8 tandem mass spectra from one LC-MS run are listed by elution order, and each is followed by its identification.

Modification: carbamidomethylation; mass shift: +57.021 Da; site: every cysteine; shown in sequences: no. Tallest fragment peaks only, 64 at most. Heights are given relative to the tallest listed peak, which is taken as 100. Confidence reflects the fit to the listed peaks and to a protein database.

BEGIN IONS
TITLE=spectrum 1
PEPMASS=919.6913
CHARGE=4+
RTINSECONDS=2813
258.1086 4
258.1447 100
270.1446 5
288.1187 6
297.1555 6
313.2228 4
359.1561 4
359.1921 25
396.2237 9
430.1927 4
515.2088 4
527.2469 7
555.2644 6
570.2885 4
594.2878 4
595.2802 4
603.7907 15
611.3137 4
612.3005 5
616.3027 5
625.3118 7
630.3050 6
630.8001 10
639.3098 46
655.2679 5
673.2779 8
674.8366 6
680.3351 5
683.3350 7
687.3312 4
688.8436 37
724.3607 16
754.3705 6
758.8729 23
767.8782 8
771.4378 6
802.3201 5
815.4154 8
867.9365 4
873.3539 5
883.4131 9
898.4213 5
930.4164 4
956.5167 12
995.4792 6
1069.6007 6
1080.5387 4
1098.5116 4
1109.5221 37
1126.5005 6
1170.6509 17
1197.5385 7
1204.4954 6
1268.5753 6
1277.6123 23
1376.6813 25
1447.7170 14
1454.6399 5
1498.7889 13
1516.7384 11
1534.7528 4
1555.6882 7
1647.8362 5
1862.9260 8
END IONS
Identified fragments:
  359.1921 y4
  687.3312 y8
  930.4164 y11 +GGE
  258.1447 b3 +GVT
  995.4792 b10
  1109.5221 b11 +N
  555.2644 b11++
  603.7907 b12++ +P
  1277.6123 b13 +A
  639.3098 b13++
  1376.6813 b14 +V
  688.8436 b14++
  1447.7170 b15 +A
  724.3607 b15++
  1534.7528 b16 +S
  767.8782 b16++
  1647.8362 b17 +I
  867.9365 b18++ +S
  1862.9260 b19 +Q
  527.2469 y6-H2O
  595.2802 b12-NH3++
  630.3050 b13-H2O++
  630.8001 b13-NH3++
  680.3351 b14-NH3++
  1516.7384 b16-H2O
  758.8729 b16-H2O++
  815.4154 b17-H2O++
  258.1086 AEG internal
  270.1446 TPA internal
  288.1187 SEA internal
  297.1555 QPA internal
  359.1561 SEAA internal
  396.2237 PAGAV internal
Candidate sequences: {"GVTVITHGDDNPAVASISQPAGAVSEAAEGGEAAGETPAA picked at isotope +1": 0.90}
Mods: none; Chemical formula: C153H244N44O61; Share of listed intensity explained: 72%

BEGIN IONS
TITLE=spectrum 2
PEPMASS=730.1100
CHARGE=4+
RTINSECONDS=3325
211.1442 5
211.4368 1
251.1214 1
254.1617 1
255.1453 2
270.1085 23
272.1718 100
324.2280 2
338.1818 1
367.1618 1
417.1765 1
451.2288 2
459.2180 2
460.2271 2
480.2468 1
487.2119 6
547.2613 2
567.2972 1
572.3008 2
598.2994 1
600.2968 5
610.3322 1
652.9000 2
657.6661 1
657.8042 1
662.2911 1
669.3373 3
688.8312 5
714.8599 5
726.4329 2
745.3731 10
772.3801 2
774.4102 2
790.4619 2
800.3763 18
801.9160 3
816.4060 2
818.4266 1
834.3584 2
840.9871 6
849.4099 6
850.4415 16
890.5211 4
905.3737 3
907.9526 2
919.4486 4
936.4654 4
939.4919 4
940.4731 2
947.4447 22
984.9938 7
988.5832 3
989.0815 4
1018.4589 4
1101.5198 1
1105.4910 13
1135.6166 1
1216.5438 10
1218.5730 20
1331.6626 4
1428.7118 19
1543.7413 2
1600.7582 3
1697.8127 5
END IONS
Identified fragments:
  272.1718 y2 +PR
  818.4266 y6
  688.8312 y11++
  745.3731 y12++ +L
  801.9160 y13++ +I
  850.4415 y14++ +P
  567.2972 y14+++
  907.9526 y15++ +D
  936.4654 y16++ +G
  984.9938 y17++ +P
  487.2119 b4
  600.2968 b5 +I
  800.3763 b7 +EA
  947.4447 b8 +F
  1101.5198 b10 +PG
  1216.5438 b11 +D
  254.1617 y2-H2O
  255.1453 y2-NH3
  251.1214 a2
  459.2180 a4
  572.3008 a5
  772.3801 a7
  919.4486 a8
  211.1442 PI internal
  270.1085 PGD internal
  324.2280 PIL internal
  367.1618 PGDP internal
  417.1765 FPGD internal
  451.2288 AHIE internal
  480.2468 PGDPI internal
  547.2613 DFQR internal
Candidate sequences: {"MFAHIEAFPGDPILSLNEDFQRDPR picked at isotope +2": 0.99}
Mods: none; Chemical formula: C131H195N35O39S; Share of listed intensity explained: 67%

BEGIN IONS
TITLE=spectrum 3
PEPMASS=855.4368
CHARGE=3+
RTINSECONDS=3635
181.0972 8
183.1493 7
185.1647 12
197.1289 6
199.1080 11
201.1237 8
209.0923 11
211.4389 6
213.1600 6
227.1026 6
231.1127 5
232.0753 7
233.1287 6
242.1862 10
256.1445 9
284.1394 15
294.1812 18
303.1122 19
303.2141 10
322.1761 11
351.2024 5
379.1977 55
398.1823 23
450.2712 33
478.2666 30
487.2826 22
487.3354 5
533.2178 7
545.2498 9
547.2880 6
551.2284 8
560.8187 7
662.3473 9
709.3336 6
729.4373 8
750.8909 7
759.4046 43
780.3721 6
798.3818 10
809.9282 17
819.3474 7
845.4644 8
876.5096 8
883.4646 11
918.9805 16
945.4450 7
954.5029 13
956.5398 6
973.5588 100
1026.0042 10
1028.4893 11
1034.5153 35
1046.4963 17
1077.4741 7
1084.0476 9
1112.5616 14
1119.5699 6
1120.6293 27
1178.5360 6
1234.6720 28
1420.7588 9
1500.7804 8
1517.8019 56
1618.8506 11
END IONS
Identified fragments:
  303.2141 y2 +RK
  487.3354 y4 +AI
  729.4373 y6 +NQ
  876.5096 y7 +F
  973.5588 y8 +P
  487.2826 y8++
  1120.6293 y9 +F
  560.8187 y9++
  1234.6720 y10 +N
  1420.7588 y11 +W
  1517.8019 y12 +P
  759.4046 y12++
  1618.8506 y13 +T
  809.9282 y13++
  883.4646 y14++ +F
  918.9805 y15++ +A
  954.5029 y16++ +A
  1034.5153 y17++ +C
  1084.0476 y18++ +V
  1112.5616 y19++ +G
  227.1026 b2 +EP
  798.3818 b8
  945.4450 b9 +F
  1046.4963 b10 +T
  956.5398 y8-NH3
  1500.7804 y12-NH3
  750.8909 y12-NH3++
  1026.0042 y17-NH3++
  209.0923 b2-H2O
  322.1761 b3-H2O
  379.1977 b4-H2O
  478.2666 b5-H2O
  709.3336 b7-H2O
  780.3721 b8-H2O
  1028.4893 b10-H2O
  199.1080 a2
  232.0753 CA internal
  256.1445 PW-CO internal
  284.1394 PW internal
  303.1122 CAA internal
  398.1823 PWN internal
  545.2498 PWNF internal
Candidate sequences: {"EPIGVCAAFTPWNFPFNQAIRK picked at isotope +1": 0.99}
Mods: only the fixed ones; Chemical formula: C120H175N31O30S; Share of listed intensity explained: 79%

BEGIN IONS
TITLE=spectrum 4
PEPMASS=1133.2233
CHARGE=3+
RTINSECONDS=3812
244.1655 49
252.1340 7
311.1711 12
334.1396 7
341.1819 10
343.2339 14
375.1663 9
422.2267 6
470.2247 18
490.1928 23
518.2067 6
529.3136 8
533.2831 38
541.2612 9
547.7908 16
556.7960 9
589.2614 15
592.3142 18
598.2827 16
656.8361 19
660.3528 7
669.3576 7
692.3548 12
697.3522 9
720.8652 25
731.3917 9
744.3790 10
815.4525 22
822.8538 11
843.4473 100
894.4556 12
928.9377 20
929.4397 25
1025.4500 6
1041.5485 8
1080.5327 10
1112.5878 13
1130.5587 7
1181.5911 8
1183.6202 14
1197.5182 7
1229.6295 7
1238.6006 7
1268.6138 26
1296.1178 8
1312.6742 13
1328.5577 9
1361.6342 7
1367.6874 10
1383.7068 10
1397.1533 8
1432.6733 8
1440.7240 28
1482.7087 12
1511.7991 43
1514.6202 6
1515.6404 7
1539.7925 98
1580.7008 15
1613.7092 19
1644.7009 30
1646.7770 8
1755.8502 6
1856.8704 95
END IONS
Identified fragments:
  244.1655 y2 +PK
  343.2339 y3 +V
  529.3136 y4 +W
  660.3528 y5 +M
  731.3917 y6 +A
  894.4556 y7 +Y
  1080.5327 y8 +W
  1181.5911 y9 +T
  1268.6138 y10 +S
  1367.6874 y11 +V
  1482.7087 y12 +D
  1856.8704 y15 +PNY
  928.9377 y15++
  533.2831 b5
  744.3790 b7 +PN
  843.4473 b8 +V
  422.2267 b8++
  1041.5485 b10 +PT
  1112.5878 b11 +A
  556.7960 b11++
  1183.6202 b12 +A
  592.3142 b12++
  1312.6742 b13 +E
  656.8361 b13++
  1383.7068 b14 +A
  692.3548 b14++
  1440.7240 b15 +G
  720.8652 b15++
  1539.7925 b16 +V
  547.7908 b11-H2O++
  815.4525 a8
  1511.7991 a16
  311.1711 PNV internal
  341.1819 PTAA internal
  375.1663 PNY internal
  470.2247 PTAAE internal
  490.1928 PNYD internal
  541.2612 PTAAEA internal
  589.2614 PNYDV internal
  929.4397 y15++ isotope
Candidate sequences: {"RSAAFPNVPTAAEAGVPNYDVSTWYAMWVPK picked at isotope +2": 0.99}
Mods: none; Chemical formula: C157H227N39O44S; Share of listed intensity explained: 80%

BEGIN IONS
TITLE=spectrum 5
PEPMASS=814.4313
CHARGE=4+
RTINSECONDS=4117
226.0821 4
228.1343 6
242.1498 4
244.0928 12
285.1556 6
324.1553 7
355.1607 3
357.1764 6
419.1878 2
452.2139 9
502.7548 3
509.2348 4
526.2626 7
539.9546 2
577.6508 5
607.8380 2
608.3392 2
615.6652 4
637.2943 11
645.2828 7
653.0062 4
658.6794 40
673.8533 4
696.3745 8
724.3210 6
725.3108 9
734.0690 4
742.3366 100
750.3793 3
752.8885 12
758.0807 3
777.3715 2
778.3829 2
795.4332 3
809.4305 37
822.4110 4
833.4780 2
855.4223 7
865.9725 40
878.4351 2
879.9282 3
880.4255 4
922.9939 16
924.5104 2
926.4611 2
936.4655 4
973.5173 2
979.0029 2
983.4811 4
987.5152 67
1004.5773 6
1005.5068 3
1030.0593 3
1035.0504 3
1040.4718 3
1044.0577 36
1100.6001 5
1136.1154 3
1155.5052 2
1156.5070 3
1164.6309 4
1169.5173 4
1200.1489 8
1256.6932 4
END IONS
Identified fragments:
  419.1878 y4
  645.2828 y6 +PE
  742.3366 y7 +P
  855.4223 y8 +L
  926.4611 y9 +A
  983.4811 y10 +G
  608.3392 b12++
  673.8533 b13++ +M
  752.8885 b15++ +TG
  809.4305 b16++ +L
  539.9546 b16+++
  865.9725 b17++ +L
  577.6508 b17+++
  922.9939 b18++ +N
  615.6652 b18+++
  987.5152 b19++ +E
  658.6794 b19+++
  1044.0577 b20++ +L
  696.3745 b20+++
  1100.6001 b21++ +L
  734.0690 b21+++
  1136.1154 b22++ +A
  1164.6309 b23++ +G
  1200.1489 b24++ +A
  1256.6932 b25++ +L
  724.3210 y7-H2O
  725.3108 y7-NH3
  979.0029 b19-NH3++
  1035.0504 b20-H2O++
  226.0821 NE-H2O internal
  228.1343 LN internal
  242.1498 LQ internal
  244.0928 NE internal
  324.1553 PPE internal
  355.1607 PEQ internal
  357.1764 LNE internal
  452.2139 PPEQ internal
  509.2348 PPEQG internal
  637.2943 PPEQGQ internal
Candidate sequences: {"RLQALAVDHPGGMTGLLNELLAGALPPEQGQS picked at isotope +1": 0.99}
Mods: none; Chemical formula: C141H233N41O45S; Share of listed intensity explained: 86%

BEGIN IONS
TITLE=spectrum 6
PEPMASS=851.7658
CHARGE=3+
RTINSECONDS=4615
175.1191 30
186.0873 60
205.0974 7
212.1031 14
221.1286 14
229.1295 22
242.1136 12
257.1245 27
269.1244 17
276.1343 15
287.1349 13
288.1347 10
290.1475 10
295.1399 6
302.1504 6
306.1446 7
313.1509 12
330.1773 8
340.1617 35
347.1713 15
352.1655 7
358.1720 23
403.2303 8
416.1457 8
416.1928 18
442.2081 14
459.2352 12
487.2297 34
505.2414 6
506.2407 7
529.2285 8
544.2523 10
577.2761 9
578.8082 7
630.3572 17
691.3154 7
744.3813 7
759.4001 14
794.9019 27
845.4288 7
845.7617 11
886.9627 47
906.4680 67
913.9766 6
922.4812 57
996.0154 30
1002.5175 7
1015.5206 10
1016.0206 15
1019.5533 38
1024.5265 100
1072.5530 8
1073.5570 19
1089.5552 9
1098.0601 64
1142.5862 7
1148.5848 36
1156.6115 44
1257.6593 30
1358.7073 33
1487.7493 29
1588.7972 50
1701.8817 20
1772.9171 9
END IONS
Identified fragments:
  175.1191 y1 +R
  290.1475 y2 +D
  403.2303 y3 +L
  630.3572 y5 +NL
  759.4001 y6 +E
  906.4680 y7 +F
  1019.5533 y8 +I
  1156.6115 y9 +H
  578.8082 y9++
  1257.6593 y10 +T
  1358.7073 y11 +T
  1487.7493 y12 +E
  744.3813 y12++
  1588.7972 y13 +T
  794.9019 y13++
  1701.8817 y14 +L
  1772.9171 y15 +A
  886.9627 y15++
  922.4812 y16++ +A
  996.0154 y17++ +F
  1024.5265 y18++ +G
  1098.0601 y19++ +F
  1148.5848 y20++ +T
  186.0873 b3 +GGA
  257.1245 b4 +A
  358.1720 b5 +T
  505.2414 b6 +F
  1002.5175 y8-NH3
  913.9766 y16-NH3++
  1015.5206 y18-H2O++
  1016.0206 y18-NH3++
  1089.5552 y19-NH3++
  340.1617 b5-H2O
  487.2297 b6-H2O
  544.2523 b7-H2O
  691.3154 b8-H2O
  229.1295 a4
  330.1773 a5
  845.4288 p-H2O+++
  845.7617 p-NH3+++
  205.0974 FG internal
  276.1343 GFA internal
  288.1347 TFG-H2O internal
  306.1446 TFG internal
  347.1713 GFAA internal
  352.1655 FGF internal
  506.2407 b6 isotope
Candidate sequences: {"GGAATFGFAALTETTHIFENLLDR picked at isotope +1": 0.99}
Mods: none; Chemical formula: C115H174N30O36; Share of listed intensity explained: 85%

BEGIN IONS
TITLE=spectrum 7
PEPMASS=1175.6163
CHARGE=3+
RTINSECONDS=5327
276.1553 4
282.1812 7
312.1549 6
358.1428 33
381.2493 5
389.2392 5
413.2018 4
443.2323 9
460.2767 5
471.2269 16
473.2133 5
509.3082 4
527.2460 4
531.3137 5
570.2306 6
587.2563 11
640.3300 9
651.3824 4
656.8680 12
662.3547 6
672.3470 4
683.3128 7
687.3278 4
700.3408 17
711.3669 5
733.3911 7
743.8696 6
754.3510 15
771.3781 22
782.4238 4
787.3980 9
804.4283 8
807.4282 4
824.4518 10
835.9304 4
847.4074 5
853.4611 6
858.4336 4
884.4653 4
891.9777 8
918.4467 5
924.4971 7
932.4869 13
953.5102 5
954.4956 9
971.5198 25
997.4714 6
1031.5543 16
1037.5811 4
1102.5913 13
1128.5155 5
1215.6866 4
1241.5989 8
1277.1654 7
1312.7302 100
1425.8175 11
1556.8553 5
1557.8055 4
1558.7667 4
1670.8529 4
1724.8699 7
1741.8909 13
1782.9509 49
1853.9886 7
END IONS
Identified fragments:
  276.1553 y2 +EK
  389.2392 y3 +I
  460.2767 y4 +A
  531.3137 y5 +A
  662.3547 y6 +M
  733.3911 y7 +A
  804.4283 y8 +A
  932.4869 y9 +Q
  1031.5543 y10 +V
  1102.5913 y11 +A
  1215.6866 y12 +L
  1312.7302 y13 +P
  656.8680 y13++
  1425.8175 y14 +L
  1556.8553 y15 +M
  1782.9509 y17 +PE
  891.9777 y17++
  1853.9886 y18 +A
  1277.1654 y25++
  282.1812 b3 +LAP
  381.2493 b4 +V
  711.3669 b7 +DTN
  824.4518 b8 +L
  971.5198 b9 +F
  1670.8529 b16
  1741.8909 b17 +A
  787.3980 y8-NH3
  807.4282 b8-NH3
  953.5102 b9-H2O
  954.4956 b9-NH3
  1724.8699 b17-NH3
  312.1549 PVD internal
  358.1428 PEM internal
  413.2018 PVDT internal
  471.2269 PEML internal
  473.2133 PGGFN internal
  509.3082 PLAVQ internal
  527.2460 PVDTN internal
  587.2563 PGGFNN internal
  640.3300 PVDTNL internal
Candidate sequences: {"LAPVDTNLFPGGFNNLAPEMLPLAVQAAMAAIEK picked at isotope +1": 0.99}
Mods: none; Chemical formula: C160H255N39O46S2; Share of listed intensity explained: 75%

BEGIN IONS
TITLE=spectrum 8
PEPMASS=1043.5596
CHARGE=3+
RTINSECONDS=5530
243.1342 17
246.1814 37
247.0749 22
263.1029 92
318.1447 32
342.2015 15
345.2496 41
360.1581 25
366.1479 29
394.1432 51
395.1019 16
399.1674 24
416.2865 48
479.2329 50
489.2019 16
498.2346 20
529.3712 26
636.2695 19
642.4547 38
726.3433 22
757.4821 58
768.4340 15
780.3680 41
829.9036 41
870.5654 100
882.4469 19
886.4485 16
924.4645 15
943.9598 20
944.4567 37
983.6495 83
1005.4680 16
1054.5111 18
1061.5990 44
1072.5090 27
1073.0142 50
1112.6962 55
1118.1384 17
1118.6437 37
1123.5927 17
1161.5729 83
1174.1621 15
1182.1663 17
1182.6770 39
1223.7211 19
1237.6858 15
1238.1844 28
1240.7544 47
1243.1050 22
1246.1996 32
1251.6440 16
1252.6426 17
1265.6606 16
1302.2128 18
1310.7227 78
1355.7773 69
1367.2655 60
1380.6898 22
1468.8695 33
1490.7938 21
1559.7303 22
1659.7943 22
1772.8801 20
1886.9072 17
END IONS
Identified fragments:
  246.1814 y2 +VK
  345.2496 y3 +V
  416.2865 y4 +A
  529.3712 y5 +L
  642.4547 y6 +L
  757.4821 y7 +D
  870.5654 y8 +L
  983.6495 y9 +I
  1112.6962 y10 +E
  1240.7544 y11 +Q
  1355.7773 y12 +D
  1468.8695 y13 +L
  1061.5990 y18++
  1118.1384 y19++ +I
  1182.1663 y20++ +Q
  1246.1996 y21++ +Q
  1310.7227 y22++ +E
  1367.2655 y23++ +I
  263.1029 b2 +FN[Deamidated]
  394.1432 b3 +M
  636.2695 b5 +IE
  1005.4680 b8 +QQI
  1161.5729 b9 +R
  1559.7303 b12 +PWD
  780.3680 b12++
  829.9036 b13++ +V
  886.4485 b14++ +L
  1886.9072 b15 +D
  943.9598 b15++
  1072.5090 b17++ +QE
  1243.1050 b20++ +ILD
  1223.7211 y11-NH3
  1237.6858 y21-NH3++
  1302.2128 y22-NH3++
  366.1479 a3
  243.1342 IE internal
  247.0749 N[Deamidated]M internal
  342.2015 ILD internal
  360.1581 N[Deamidated]MI internal
  399.1674 PWD internal
  489.2019 N[Deamidated]MIE internal
  498.2346 PWDV internal
  726.3433 PWDVLD internal
  944.4567 b15++ isotope
  1073.0142 b17++ isotope
  1118.6437 y19++ isotope
  1182.6770 y20++ isotope
  1238.1844 y21-NH3++ isotope
Candidate sequences: {"FN[Deamidated]MIEQQIRPWDVLDQEILDLLAVVK picked at isotope +2": 0.90}
Mods: deamidation on N2; Chemical formula: C143H228N34O42S; Share of listed intensity explained: 84%

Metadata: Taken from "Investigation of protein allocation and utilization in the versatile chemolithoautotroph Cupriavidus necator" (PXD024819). The sample was prepared from Cupriavidus necator H16. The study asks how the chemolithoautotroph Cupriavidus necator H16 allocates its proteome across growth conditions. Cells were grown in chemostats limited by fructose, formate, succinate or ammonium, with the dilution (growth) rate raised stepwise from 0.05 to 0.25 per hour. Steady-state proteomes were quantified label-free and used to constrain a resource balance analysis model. Conditions of this sample: strain: H16 (DSM 428); genome: GCA_000009285.2; material: whole cells; setting: chemostat steady state; medium: minimal medium, ammonium limitation (fructose carbon source); dilution rate: 0.25 per hour. The proteins were cleaved with trypsin. Measured on Q Exactive HF (HCD).